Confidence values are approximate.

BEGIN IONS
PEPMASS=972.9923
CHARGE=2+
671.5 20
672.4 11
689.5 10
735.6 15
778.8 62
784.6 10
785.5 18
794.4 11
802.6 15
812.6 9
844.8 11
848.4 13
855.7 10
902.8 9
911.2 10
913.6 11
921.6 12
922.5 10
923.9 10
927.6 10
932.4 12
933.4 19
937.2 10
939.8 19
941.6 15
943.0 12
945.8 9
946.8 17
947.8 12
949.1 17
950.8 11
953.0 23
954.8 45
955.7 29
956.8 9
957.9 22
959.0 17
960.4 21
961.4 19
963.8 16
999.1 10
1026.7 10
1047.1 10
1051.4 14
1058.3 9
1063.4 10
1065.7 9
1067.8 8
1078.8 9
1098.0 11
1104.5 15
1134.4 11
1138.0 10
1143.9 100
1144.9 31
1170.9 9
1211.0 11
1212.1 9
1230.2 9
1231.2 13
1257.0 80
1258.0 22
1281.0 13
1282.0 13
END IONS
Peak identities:
mz,ion
735.6,y7
1143.9,y11
1257.0,y12 +L
689.5,b7
802.6,b8 +L
1211.0,b12
671.5,b7-18
784.6,b8-18
785.5,b8-17
1144.9,y11 M+1
1212.1,b12 M+1
1258.0,y12 M+1
Plausible peptides: {"SADDSNVLPVVIAEDSSVK": "90%"}
Modifications: none
Elemental formula: C82H137N21O33
Calculated monoisotopic mass: 1943.9688 Da
Precursor mass error: +0.7 ppm
Intensity explained: 31%
Bond coverage: 3 of 18
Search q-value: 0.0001
Measured neutral mass: 1943.970 Da
Stretches of unproven order: S1-V7, P9-I12, A13-K19

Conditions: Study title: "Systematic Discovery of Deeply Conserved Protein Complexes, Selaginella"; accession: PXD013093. Derived from Selaginella moellendorffii. Experimental condition: run type: fraction series; material: green tissue; extract: native protein extract, size exclusion chromatography; fraction: SEC fraction 20. The digest was prepared with trypsin. Run on Orbitrap Fusion Lumos. Fragment masses are of low resolution, good to about 0.5 m/z.